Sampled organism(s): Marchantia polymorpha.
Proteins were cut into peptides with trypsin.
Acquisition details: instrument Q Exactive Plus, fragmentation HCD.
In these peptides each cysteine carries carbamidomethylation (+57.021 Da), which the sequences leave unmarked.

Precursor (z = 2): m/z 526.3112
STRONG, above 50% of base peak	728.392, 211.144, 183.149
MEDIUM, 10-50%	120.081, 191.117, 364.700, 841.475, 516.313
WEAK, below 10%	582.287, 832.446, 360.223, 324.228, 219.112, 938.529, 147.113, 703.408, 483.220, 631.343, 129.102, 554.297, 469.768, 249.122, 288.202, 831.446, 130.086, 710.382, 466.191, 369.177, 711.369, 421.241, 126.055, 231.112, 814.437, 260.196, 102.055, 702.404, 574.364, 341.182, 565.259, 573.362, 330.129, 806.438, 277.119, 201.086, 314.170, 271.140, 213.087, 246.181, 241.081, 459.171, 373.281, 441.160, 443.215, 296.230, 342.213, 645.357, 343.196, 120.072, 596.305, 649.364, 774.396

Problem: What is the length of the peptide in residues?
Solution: Residues: 10.

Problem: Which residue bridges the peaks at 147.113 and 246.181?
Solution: Gap: 99.068 | Match: valine (V) | Residue mass: 99.068

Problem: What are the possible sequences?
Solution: LPIPDGVNVK
Match confidence: 99%

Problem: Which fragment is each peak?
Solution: 129.102 = y1-H2O, 130.086 = y1-NH3, 147.113 = y1, 183.149 = a2, 211.144 = b2, 213.087 = internal-PD, 246.181 = y2, 271.140 = internal-GVN, 296.230 = a3, 324.228 = b3, 342.213 = y3-H2O, 343.196 = y3-NH3, 360.223 = y3, 364.700 = y7^2, 369.177 = internal-PDGV, 421.241 = y8^2, 469.768 = y9^2, 483.220 = internal-PDGVN, 516.313 = y5, 582.287 = internal-PDGVNV, 631.343 = y6, 710.382 = y7-H2O, 711.369 = y7-NH3, 728.392 = y7, 806.438 = b8, 841.475 = y8, 938.529 = y9
Looks chimeric with: AFEEAELLK, charge 2, m/z 525.28; its peaks: 219.112 = b2, 260.196 = y2, 373.281 = y3, 573.362 = y5, 702.404 = y6, 831.446 = y7